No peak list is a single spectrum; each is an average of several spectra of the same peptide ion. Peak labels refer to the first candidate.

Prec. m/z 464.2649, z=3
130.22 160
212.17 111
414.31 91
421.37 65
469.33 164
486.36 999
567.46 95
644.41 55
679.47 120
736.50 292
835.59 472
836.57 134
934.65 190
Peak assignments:
- y4, 486.36
- y6 +LH, 736.50
- y7 +V, 835.59
- y8 +V, 934.65
- y1-NH3, 130.22
- y4-NH3, 469.33
- y7 isotope, 836.57
Best candidate: AAVNTVVLHPNQK [0.90]
Mods: none; Chemical formula: C61H103N19O18; Monoisotopic mass: 1389.7728 Da; Matched intensity: 82%; Bond coverage: 4 of 12

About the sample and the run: This sample is of Zea mays origin. The spectra were recorded with HCD fragmentation. Expect fragment mass errors of up to 0.5 m/z.